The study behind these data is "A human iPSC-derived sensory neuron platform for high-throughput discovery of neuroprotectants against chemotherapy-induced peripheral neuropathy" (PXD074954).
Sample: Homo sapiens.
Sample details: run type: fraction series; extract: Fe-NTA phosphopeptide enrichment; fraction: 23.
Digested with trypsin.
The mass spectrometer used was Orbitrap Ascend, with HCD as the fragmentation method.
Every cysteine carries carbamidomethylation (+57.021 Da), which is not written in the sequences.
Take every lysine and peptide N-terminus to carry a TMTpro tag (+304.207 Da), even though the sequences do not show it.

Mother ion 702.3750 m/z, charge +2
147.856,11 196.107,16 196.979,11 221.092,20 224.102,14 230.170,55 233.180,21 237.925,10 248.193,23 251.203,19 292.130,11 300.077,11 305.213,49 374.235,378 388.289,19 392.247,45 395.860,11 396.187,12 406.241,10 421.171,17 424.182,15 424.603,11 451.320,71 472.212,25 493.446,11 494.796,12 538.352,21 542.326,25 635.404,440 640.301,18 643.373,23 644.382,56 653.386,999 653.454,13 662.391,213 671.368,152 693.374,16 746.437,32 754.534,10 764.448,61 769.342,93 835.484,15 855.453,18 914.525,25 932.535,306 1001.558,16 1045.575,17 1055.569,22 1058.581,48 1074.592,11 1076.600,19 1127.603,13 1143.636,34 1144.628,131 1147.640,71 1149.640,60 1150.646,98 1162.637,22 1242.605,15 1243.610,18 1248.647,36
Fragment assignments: 653.386: parent-H3PO4(2+), 635.404: y3, 932.535: y6, 671.368: b4-H3PO4, 769.342: b4, 451.320: y1, 764.448: y4, 305.213: whole tag, 746.437: y4-H2O, 542.326: b3-H3PO4, 914.525: y6-H2O, 472.212: b1, 538.352: y2, 640.301: b3, 855.453: b6-H3PO4, 693.374: parent-H2O(2+), 835.484: y5
Possible identities:
#1 S[Phospho]PAEPSK	confident, 99%
Molecular formula: C46[13C]14H101N10[15N]4O21P
Calculated mass: 1402.7354 Da
Bonds covered: 6 of 6
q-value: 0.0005
Protein match: Transcription factor HIVEP3 (HIVEP3, Q5T1R4)